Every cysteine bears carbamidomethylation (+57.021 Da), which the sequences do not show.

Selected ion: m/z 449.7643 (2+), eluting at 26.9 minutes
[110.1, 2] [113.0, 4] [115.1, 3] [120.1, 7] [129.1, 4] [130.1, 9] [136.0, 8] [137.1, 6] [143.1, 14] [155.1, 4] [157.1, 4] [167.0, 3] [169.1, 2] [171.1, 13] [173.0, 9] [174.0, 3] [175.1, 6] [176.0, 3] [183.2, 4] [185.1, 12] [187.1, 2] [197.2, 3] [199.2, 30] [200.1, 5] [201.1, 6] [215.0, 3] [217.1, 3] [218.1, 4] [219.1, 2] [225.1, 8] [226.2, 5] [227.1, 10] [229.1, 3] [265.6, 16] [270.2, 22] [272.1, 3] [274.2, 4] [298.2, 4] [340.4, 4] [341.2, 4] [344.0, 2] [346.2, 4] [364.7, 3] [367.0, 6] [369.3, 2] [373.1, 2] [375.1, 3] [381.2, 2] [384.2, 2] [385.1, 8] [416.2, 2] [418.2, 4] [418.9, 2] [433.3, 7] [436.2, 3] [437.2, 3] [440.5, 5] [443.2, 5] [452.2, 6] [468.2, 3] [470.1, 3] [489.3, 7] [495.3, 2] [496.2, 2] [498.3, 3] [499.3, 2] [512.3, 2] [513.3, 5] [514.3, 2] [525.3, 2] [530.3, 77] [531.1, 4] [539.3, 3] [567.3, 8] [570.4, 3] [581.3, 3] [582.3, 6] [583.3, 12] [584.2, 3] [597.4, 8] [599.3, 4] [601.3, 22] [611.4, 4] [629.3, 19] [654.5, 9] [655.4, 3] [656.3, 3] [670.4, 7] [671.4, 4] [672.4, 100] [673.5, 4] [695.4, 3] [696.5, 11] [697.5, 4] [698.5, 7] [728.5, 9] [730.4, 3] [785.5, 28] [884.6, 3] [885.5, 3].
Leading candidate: ILASESIR(+10.01)
Reliability: confident, 99%
Precursor error: -2.1 ppm | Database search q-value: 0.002 | Protein: Protein ecdysoneless homolog (ECD, O95905) | Position in protein: 181-188 | Organism: Homo sapiens | Measured neutral mass: 897.514 Da | Order not fixed by the main ion series: A3-I7
What each peak is:
| m/z | ion |
|---|---|
| 185.1 | y1 |
| 199.2 | a2 |
| 227.1 | b2 |
| 270.2 | a3 |
| 583.3 | b6-H2O or y5-H2O |
| 601.3 | y5 or b6 |
| 654.5 | y6-H2O |
| 672.4 | y6 |
| 673.5 | y6+i |
| 696.5 | b7-H2O |
| 697.5 | b7-H2O+i |
| 785.5 | y7 |

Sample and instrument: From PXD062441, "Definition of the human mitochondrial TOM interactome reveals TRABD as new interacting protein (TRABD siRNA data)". The sample under study is from Homo sapiens. The sample: strain: HEK293 Flp-In T-REx; material: whole cell lysate; medium: SILAC DMEM high glucose with 10% dialyzed FBS; time: 72 h after siRNA transfection; silac mix: TRABD siRNA versus non-targeting siRNA. The protease used was trypsin. The instrument was Orbitrap Ascend, and the fragmentation method was HCD. Fragment tolerance: 0.5 m/z.